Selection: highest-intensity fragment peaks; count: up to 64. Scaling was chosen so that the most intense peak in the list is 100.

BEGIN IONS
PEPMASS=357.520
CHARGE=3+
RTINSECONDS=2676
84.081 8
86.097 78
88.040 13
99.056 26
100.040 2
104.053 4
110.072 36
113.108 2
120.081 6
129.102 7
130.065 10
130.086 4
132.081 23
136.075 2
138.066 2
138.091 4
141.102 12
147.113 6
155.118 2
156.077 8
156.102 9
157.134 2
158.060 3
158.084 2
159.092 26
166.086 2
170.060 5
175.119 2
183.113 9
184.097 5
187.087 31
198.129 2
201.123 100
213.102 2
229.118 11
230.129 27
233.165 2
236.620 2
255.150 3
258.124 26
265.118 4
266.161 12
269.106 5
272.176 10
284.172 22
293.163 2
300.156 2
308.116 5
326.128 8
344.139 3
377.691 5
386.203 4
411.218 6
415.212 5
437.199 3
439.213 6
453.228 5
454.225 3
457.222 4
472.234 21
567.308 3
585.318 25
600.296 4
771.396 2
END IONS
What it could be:
  DLAWIGMHK, 99%
Modifications: none | Elemental formula: C49H75N13O12S | Theoretical neutral mass: 1069.5379 Da | Bond coverage: 7 of 8 | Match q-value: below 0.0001 | Order taken from the database: D1-L2
Assigned peaks:
84.081	Imm-K-NH3
86.097	Imm-L/I
88.040	a1
104.053	Imm-M
110.072	Imm-H
129.102	y1-H2O
130.086	y1-NH3
147.113	y1
159.092	Imm-W
201.123	a2
229.118	b2
230.129	AW-CO internal
236.620	y4++
258.124	AW internal
266.161	y2-H2O
269.106	MH internal
284.172	y2
293.163	y5++
300.156	b3
326.128	GMH internal
377.691	y6-NH3++
386.203	y6++
415.212	y3
439.213	IGMH internal
454.225	y4-H2O
472.234	y4
585.318	y5
771.396	y6

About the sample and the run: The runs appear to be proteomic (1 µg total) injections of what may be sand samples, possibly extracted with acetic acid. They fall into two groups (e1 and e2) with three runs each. Digestion protease: trypsin. Fragmentation | HCD.